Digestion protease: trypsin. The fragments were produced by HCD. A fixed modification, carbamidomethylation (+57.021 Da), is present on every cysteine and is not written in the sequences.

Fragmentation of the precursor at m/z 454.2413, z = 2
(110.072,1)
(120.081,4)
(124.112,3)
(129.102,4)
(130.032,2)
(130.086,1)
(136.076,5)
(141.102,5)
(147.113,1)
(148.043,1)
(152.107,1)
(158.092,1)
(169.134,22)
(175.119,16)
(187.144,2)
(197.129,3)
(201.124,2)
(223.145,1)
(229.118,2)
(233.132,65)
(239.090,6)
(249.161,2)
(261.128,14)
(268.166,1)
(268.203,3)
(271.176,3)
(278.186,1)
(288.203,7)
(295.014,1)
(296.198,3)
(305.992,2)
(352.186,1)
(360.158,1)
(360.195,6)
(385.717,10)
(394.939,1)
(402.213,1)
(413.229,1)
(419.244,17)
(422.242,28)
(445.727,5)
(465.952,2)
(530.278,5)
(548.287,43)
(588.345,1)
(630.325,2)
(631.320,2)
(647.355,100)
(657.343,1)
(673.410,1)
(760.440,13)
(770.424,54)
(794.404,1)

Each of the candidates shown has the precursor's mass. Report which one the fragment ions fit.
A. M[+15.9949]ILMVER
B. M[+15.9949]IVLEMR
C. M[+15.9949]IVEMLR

It's C: M[+15.9949]IVEMLR. The b and y ions that match come to 4 for A, 6 for B and 8 for C.

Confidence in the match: confident
Fragment ions: [(175.119, "y(1)"), (288.203, "y(2)"), (419.244, "y(3)"), (548.287, "y(4)"), (647.355, "y(5)"), (760.440, "y(6)"), (261.128, "b(2)"), (360.195, "b(3)"), (158.092, "y(1)-17"), (271.176, "y(2)-17"), (402.213, "y(3)-17"), (530.278, "y(4)-18"), (630.325, "y(5)-17"), (197.129, "b(2)-64"), (296.198, "b(3)-64"), (233.132, "a(2)"), (422.242, "prec-64^2"), (445.727, "prec-17^2"), (201.124, "int VE-28"), (229.118, "int VE"), (360.158, "int VEM")]